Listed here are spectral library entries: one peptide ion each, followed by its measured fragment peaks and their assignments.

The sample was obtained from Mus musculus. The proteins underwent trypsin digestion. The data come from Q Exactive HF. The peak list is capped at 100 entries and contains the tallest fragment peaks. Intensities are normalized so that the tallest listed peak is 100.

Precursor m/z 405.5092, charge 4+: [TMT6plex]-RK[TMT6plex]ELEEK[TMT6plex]
(102.06, 44.1) (immonium E)
(110.07, 8.1)
(143.12, 2.7)
(147.11, 3.5)
(155.13, 3.2)
(156.12, 3.5)
(157.13, 7.8)
(159.13, 2.6)
(173.15, 6.5)
(175.16, 3.5)
(186.15, 6.8)
(188.16, 2.9)
(193.64, 7.0) (b1²⁺)
(215.95, 2.9)
(219.50, 6.4)
(230.17, 97.0) (intact tag)
(239.18, 26.0)
(243.13, 2.9)
(247.20, 7.0)
(258.15, 3.2)
(271.85, 6.8)
(281.86, 3.2)
(282.20, 50.3)
(291.53, 17.9) (b3³⁺)
(302.56, 3.2)
(313.24, 6.2)
(344.25, 6.7)
(345.23, 2.7)
(345.73, 3.2)
(349.76, 35.6)
(358.23, 2.8)
(359.73, 7.5)
(362.91, 24.3)
(363.76, 45.3) (b2-NH3²⁺)
(369.24, 9.4)
(372.24, 14.0) (b5³⁺)
(374.75, 2.9)
(376.28, 83.0) (y1)
(378.24, 6.5)
(386.27, 2.8) (b1)
(391.76, 3.1)
(401.78, 6.6)
(413.78, 3.3)
(414.28, 73.2)
(415.25, 3.3) (b6³⁺)
(420.92, 3.0)
(421.26, 33.7)
(422.79, 3.2)
(427.78, 11.1)
(428.28, 100.0) (b3-NH3²⁺)
(436.79, 6.7) (b3²⁺)
(452.28, 6.4)
(457.95, 8.8)
(463.95, 17.7)
(470.82, 20.2)
(479.34, 3.2)
(480.30, 2.6)
(481.96, 8.4)
(482.63, 3.9)
(482.96, 10.7)
(484.82, 26.1) (b4-NH3²⁺)
(487.31, 22.6) (y2-H2O)
(487.63, 14.5)
(487.97, 25.1)
(488.64, 29.9)
(498.64, 3.9)
(505.32, 64.6) (y2)
(507.64, 8.5)
(508.31, 11.6)
(535.34, 9.3)
(543.86, 7.9)
(545.31, 5.3)
(549.34, 17.3) (b5-NH3²⁺)
(552.82, 7.6)
(554.32, 3.9)
(557.85, 6.9) (b5²⁺)
(598.34, 6.7)
(599.86, 2.9)
(608.38, 14.1) (y6-H2O²⁺)
(616.35, 16.9) (y3-H2O)
(616.87, 3.1)
(617.37, 8.5)
(622.37, 10.7) (b6²⁺)
(630.88, 6.9)
(631.38, 14.6)
(634.36, 24.5) (y3)
(644.38, 3.7)
(646.38, 6.8)
(646.88, 7.0)
(651.88, 6.9)
(652.88, 7.7)
(654.90, 9.6)
(655.39, 10.4)
(655.89, 16.7)
(684.40, 3.4)
(686.92, 2.7)
(695.43, 11.0)
(698.42, 3.3)
(701.43, 3.1)
(747.44, 13.1) (y4)
Chance of being right: 0.99

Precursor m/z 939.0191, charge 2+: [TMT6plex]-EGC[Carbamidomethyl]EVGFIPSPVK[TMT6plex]
(101.07, 1.8)
(102.06, 2.0) (immonium E)
(110.07, 5.9)
(120.08, 10.6) (immonium F)
(124.09, 30.4)
(136.08, 4.5)
(155.08, 1.8)
(157.10, 2.1)
(158.09, 1.7)
(159.09, 2.0)
(167.08, 2.4)
(169.13, 5.2)
(173.15, 6.2)
(175.12, 7.9)
(175.16, 4.8)
(185.09, 4.0)
(186.15, 5.5)
(188.16, 9.4)
(197.13, 3.3)
(209.10, 2.7)
(229.17, 2.3)
(230.17, 100.0) (intact tag)
(248.18, 2.9)
(264.13, 2.7)
(273.21, 2.5)
(281.12, 1.7)
(301.24, 3.0)
(313.24, 2.6)
(315.26, 6.1)
(329.24, 3.2)
(331.22, 9.4) (a1)
(331.25, 2.0)
(343.25, 8.3)
(345.20, 4.2)
(347.10, 2.1) (int(GC[Carbamidomethyl]E))
(359.21, 15.2) (b1)
(365.24, 3.6)
(376.28, 59.4) (y1)
(381.21, 1.7) (int(PSPV))
(393.23, 12.3)
(415.27, 2.6)
(416.23, 6.8) (b2)
(417.28, 2.1)
(429.27, 2.0)
(438.27, 2.3)
(442.25, 19.7)
(442.32, 1.8)
(444.30, 7.7)
(447.31, 2.9)
(456.76, 2.7)
(458.28, 3.1)
(463.31, 4.2)
(470.76, 25.7)
(472.30, 54.5)
(475.35, 4.1) (y2)
(485.26, 1.8)
(490.29, 2.0)
(505.32, 3.7)
(513.30, 4.5)
(517.28, 4.8)
(527.30, 4.6)
(548.27, 11.1) (a3)
(557.39, 9.2)
(572.40, 43.8) (y3)
(575.38, 2.6)
(576.27, 11.6) (b3)
(585.38, 18.4)
(588.36, 5.6)
(599.36, 2.2)
(603.37, 5.5)
(621.34, 3.7)
(625.36, 2.0)
(628.34, 1.9)
(641.42, 1.9) (y4-H2O)
(659.43, 9.5) (y4)
(669.42, 2.5)
(677.31, 16.6) (a4)
(682.44, 3.6)
(692.38, 1.8)
(703.38, 3.1)
(704.42, 3.0)
(705.31, 32.9) (b4)
(714.44, 2.7)
(732.41, 19.6)
(738.47, 2.5) (y5-H2O)
(756.48, 40.7) (y5)
(776.38, 9.9) (a5)
(781.51, 3.2)
(785.47, 2.8)
(804.38, 15.3) (b5)
(818.41, 2.8)
(833.40, 4.2)
(861.40, 35.2) (b6)
(869.57, 4.2) (y6)
(920.47, 2.5)
(980.47, 26.4) (a7)
(1008.47, 30.3) (b7)
(1073.66, 3.4) (y8)
(1093.56, 5.3) (a8)
(1121.55, 11.4) (b8)
Chance of being right: 0.99

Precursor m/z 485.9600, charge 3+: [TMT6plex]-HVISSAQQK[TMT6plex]
(101.07, 9.2) (immonium Q)
(102.06, 3.2)
(110.07, 32.0) (immonium H)
(112.09, 2.4)
(136.08, 7.5)
(143.12, 2.4)
(147.11, 5.8)
(157.06, 4.9)
(159.08, 4.1)
(170.12, 4.8)
(173.15, 6.3)
(175.12, 7.1)
(175.16, 5.1)
(176.16, 6.4)
(183.08, 3.0)
(184.12, 3.5) (b1²⁺)
(186.15, 4.6)
(188.16, 5.5)
(193.10, 4.6)
(199.11, 5.3)
(199.18, 5.5)
(200.10, 3.0)
(219.66, 3.0)
(227.10, 3.7)
(227.18, 6.9)
(228.10, 2.6)
(229.17, 2.5)
(230.17, 100.0) (intact tag)
(233.65, 6.1) (b2²⁺)
(240.10, 2.7)
(240.66, 2.5)
(244.16, 2.5) (y2-NH3²⁺)
(248.18, 2.7)
(260.20, 6.2)
(273.21, 14.2)
(276.20, 16.0)
(287.19, 4.7)
(290.20, 4.0) (b3²⁺)
(292.20, 2.5)
(301.24, 3.8)
(307.69, 7.6)
(318.69, 3.7)
(324.71, 8.2) (b4-H2O²⁺)
(333.22, 5.7)
(333.71, 6.3) (b4²⁺)
(337.88, 2.6)
(339.23, 11.1) (a1)
(344.21, 5.7)
(359.22, 7.5)
(361.21, 6.9)
(366.22, 2.9)
(367.23, 81.3) (b1)
(372.28, 3.3)
(376.28, 62.4) (y1)
(378.24, 3.0)
(387.26, 8.8)
(389.31, 3.3)
(400.28, 3.4)
(415.25, 16.3)
(415.29, 2.6)
(420.25, 7.3)
(421.78, 2.7)
(433.30, 14.0)
(438.30, 8.9) (a2)
(444.28, 4.9)
(448.24, 5.9)
(453.78, 95.9)
(459.31, 5.5)
(466.30, 66.6) (b2)
(472.27, 55.7)
(478.27, 4.8)
(480.31, 3.4)
(489.36, 2.4)
(490.32, 19.6)
(504.33, 27.6) (y2)
(546.35, 13.2)
(549.29, 4.0)
(569.32, 3.6)
(579.38, 15.8) (b3)
(592.30, 5.2)
(598.34, 3.4)
(601.35, 3.8)
(602.35, 4.1)
(615.37, 18.4) (y3-NH3)
(619.36, 7.7)
(632.40, 10.0) (y3)
(648.40, 5.1) (b4-H2O)
(666.41, 6.3) (b4)
(677.39, 8.6)
(711.40, 2.9)
(716.42, 4.9)
(725.45, 2.6)
(735.44, 7.8) (b5-H2O)
(739.39, 6.7)
(748.42, 17.9)
(749.42, 29.3)
(751.43, 16.5)
(752.43, 17.0)
(773.44, 5.2) (y5-NH3)
(886.49, 2.5)
Chance of being right: 0.90

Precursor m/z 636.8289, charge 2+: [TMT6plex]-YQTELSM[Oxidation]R
(100.09, 6.5)
(101.07, 7.8) (immonium Q)
(102.06, 7.1) (immonium E)
(110.07, 30.1)
(112.09, 10.9) (immonium R-NH3)
(113.07, 3.4)
(115.09, 8.6)
(116.07, 6.4)
(120.08, 3.3)
(136.08, 12.7) (immonium Y)
(140.08, 4.3)
(143.08, 3.5)
(143.12, 8.8)
(157.11, 3.9) (y1-H2O)
(158.09, 20.3) (y1-NH3)
(171.08, 3.3)
(173.15, 5.1)
(175.12, 47.6) (y1)
(175.16, 4.0)
(176.16, 6.2)
(186.09, 2.8)
(186.15, 6.0)
(188.16, 10.7)
(212.10, 3.8)
(214.85, 2.9)
(229.17, 3.4)
(230.11, 2.8)
(230.17, 100.0) (intact tag)
(231.10, 3.2)
(232.14, 6.7)
(241.13, 7.1)
(247.20, 5.8)
(255.15, 16.1)
(256.20, 4.5)
(258.16, 3.7) (y2-CH4SO)
(272.17, 24.2)
(273.21, 7.4)
(274.19, 3.8)
(276.66, 3.4)
(277.16, 3.4)
(287.19, 4.1)
(301.21, 6.3)
(301.24, 2.9)
(312.20, 3.2)
(326.19, 3.3)
(326.69, 4.0)
(328.16, 3.8)
(331.22, 5.8)
(340.69, 3.2)
(359.21, 9.8)
(365.24, 12.5) (a1)
(367.23, 9.1)
(376.28, 15.9)
(387.27, 4.8)
(393.23, 12.9) (b1)
(399.71, 4.1)
(400.21, 5.3)
(416.23, 3.9)
(430.29, 3.4)
(442.28, 25.8)
(458.27, 15.5) (y4-CH4SO)
(473.33, 3.7)
(516.30, 6.3)
(521.29, 13.8) (b2)
(552.31, 3.8)
(557.30, 3.4)
(573.34, 5.2)
(582.82, 4.1)
(587.32, 8.5)
(594.35, 3.8) (a3)
(595.82, 4.3)
(604.33, 4.9) (b3-H2O)
(604.83, 52.3) (precursor-CH4SO²⁺)
(622.34, 10.1) (b3)
(628.34, 2.9)
(643.40, 7.8)
(655.38, 3.2)
(688.36, 6.4) (y6-CH4SO)
(715.38, 5.0)
(723.39, 10.4) (a4)
(729.39, 2.9)
(751.38, 37.7) (b4)
(794.42, 4.2)
(816.42, 8.6) (y7-CH4SO)
(830.41, 5.1)
(836.47, 4.3) (a5)
(864.47, 13.2) (b5)
(887.43, 6.3)
(923.51, 4.6) (a6)
(933.49, 3.2) (b6-H2O)
(951.50, 8.3) (b6)
(979.49, 7.8)
(1033.49, 4.5)
(1034.51, 5.4)
(1050.52, 19.5)
(1051.52, 25.8)
(1095.55, 3.5)
(1114.55, 3.1)
(1115.56, 3.5)
(1116.56, 3.7)
Chance of being right: 0.99

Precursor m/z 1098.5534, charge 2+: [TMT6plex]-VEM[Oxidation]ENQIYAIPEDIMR
(102.06, 8.7) (immonium E)
(110.07, 8.1)
(112.09, 2.9) (immonium R-NH3)
(115.09, 2.9)
(116.07, 2.9)
(120.08, 8.6)
(136.08, 8.9) (immonium Y)
(138.06, 5.2)
(158.05, 8.9)
(158.09, 5.4) (y1-NH3)
(173.15, 5.5)
(175.12, 27.3) (y1)
(175.16, 2.8)
(176.16, 5.2)
(185.09, 8.1)
(186.15, 3.4)
(188.16, 9.4)
(195.08, 3.3)
(199.07, 3.1)
(204.09, 3.0)
(212.10, 2.9)
(213.09, 3.2)
(217.08, 3.0)
(227.07, 8.3)
(227.10, 4.0)
(229.17, 2.9)
(230.17, 100.0) (intact tag)
(245.08, 37.9)
(248.18, 3.1)
(278.11, 2.9)
(287.09, 10.6)
(289.13, 5.2) (y2-NH3)
(300.12, 3.0)
(301.24, 21.1) (a1)
(306.16, 3.5) (y2)
(315.26, 3.6)
(328.11, 6.2)
(329.24, 19.4) (b1)
(338.10, 3.6)
(342.13, 16.6) (int(PED))
(343.25, 5.6)
(356.11, 8.9)
(374.12, 10.0)
(376.28, 44.0)
(384.11, 4.4)
(398.17, 4.2)
(402.11, 24.3)
(411.15, 4.0)
(419.24, 27.6) (y3)
(427.22, 4.7)
(430.29, 13.4) (a2)
(445.74, 3.1)
(455.22, 5.8) (int(IPED))
(458.28, 17.4) (b2)
(475.34, 15.4)
(517.24, 3.1) (y4-NH3)
(531.16, 15.7)
(534.27, 7.2) (y4)
(541.32, 4.7) (b3-CH4SO)
(558.30, 4.3)
(558.35, 5.3)
(559.31, 2.8)
(588.43, 3.1)
(614.19, 4.5)
(631.40, 3.2)
(632.20, 3.4)
(642.37, 3.6)
(645.45, 7.9)
(659.39, 7.7)
(670.36, 6.4) (b4-CH4SO)
(679.22, 2.9)
(697.23, 18.9)
(715.24, 6.6)
(733.49, 3.1)
(743.34, 4.5) (y6-NH3)
(760.37, 17.1) (y6)
(778.47, 3.5)
(784.41, 6.0) (b5-CH4SO)
(786.28, 4.9)
(789.51, 15.7)
(801.43, 4.0)
(806.46, 5.3)
(873.45, 5.4) (y7)
(884.47, 3.7)
(904.53, 6.9)
(912.46, 13.5) (b6-CH4SO)
(944.49, 3.0) (y8)
(972.52, 3.2)
(1024.03, 5.6)
(1025.55, 6.1) (b7-CH4SO)
(1066.55, 3.0) (precursor-CH4SO²⁺)
(1067.05, 7.7)
(1107.55, 6.1) (y9)
(1180.59, 4.7)
(1188.62, 4.9) (b8-CH4SO)
(1220.63, 2.9) (y10)
(1259.64, 5.1) (b9-CH4SO)
(1462.74, 2.8) (y12)
(1463.74, 3.2) (y12 isotope)
(1974.96, 2.8)
Chance of being right: 0.99